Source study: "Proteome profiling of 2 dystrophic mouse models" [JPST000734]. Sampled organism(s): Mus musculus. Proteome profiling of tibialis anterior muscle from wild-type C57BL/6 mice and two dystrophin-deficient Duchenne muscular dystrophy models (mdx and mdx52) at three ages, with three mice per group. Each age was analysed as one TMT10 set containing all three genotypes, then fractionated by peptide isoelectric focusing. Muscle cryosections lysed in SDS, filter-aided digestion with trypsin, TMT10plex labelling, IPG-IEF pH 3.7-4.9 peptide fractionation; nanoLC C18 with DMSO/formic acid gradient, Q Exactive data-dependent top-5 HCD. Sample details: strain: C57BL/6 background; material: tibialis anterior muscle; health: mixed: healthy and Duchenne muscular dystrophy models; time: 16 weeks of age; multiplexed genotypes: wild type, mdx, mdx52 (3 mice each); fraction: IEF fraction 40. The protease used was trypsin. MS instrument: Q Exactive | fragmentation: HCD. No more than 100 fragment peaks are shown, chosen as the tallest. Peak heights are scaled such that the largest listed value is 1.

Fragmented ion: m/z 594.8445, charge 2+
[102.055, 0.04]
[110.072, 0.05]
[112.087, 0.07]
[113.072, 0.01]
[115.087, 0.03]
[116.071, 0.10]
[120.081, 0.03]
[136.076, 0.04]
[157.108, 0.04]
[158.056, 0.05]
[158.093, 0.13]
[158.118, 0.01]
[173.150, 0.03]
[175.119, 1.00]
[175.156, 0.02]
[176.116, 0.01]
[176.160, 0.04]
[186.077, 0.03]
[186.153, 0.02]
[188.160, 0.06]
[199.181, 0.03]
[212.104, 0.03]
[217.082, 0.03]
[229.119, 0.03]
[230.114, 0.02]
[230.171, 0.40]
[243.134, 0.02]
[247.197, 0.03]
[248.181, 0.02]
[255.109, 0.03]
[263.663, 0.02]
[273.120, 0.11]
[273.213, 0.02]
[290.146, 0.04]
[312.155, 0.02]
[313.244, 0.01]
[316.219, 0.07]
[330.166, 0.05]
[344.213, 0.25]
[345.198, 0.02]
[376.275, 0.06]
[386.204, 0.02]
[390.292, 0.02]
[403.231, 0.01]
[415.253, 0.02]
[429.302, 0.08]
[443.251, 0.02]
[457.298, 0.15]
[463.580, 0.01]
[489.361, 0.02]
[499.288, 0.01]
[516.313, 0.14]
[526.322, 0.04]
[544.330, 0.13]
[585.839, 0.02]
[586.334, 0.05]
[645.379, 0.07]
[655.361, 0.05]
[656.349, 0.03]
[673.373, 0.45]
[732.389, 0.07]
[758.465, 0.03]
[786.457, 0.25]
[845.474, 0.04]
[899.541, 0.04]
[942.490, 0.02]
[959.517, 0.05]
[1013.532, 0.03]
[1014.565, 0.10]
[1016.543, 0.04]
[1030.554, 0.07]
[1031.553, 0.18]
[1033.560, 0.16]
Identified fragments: 175.119 [y1], 290.146 [y2], 403.231 [y3], 516.313 [y4], 732.389 [y6], 845.474 [y7], 344.213 [b1], 457.298 [b2], 544.330 [b3], 673.373 [b4], 786.457 [b5], 899.541 [b6], 1014.565 [b7], 157.108 [y1-H2O], 158.093 [y1-NH3], 273.120 [y2-NH3], 386.204 [y3-NH3], 499.288 [y4-NH3], 526.322 [b3-H2O], 655.361 [b4-H2O], 656.349 [b4-NH3], 316.219 [a1], 429.302 [a2], 645.379 [a4], 758.465 [a5], 585.839 [precursor-H2O^2], 586.334 [precursor-NH3^2], 217.082 [int. SE], 229.119 [int. ID], 243.134 [int. EL], 312.155 [int. LSE-H2O], 330.166 [int. LSE], 443.251 [int. LSEL], 102.055 [immonium E], 112.087 [immonium R-NH3], 230.171 [tag ion]
First choice: (+229.16)-NLSELIDR (confidence 99%)
Modifications: a TMT 6/10/11-plex tag on the N-terminus
Precursor error: +2.7 ppm
Intensity explained: 74%
Bonds covered: 7 of 7
Source protein: Vacuolar protein sorting-associated protein 53 homolog (Vps53, Q8CCB4)
Residues: 439-446
Taxon: Mus musculus
Precursor neutral mass: 1187.674 Da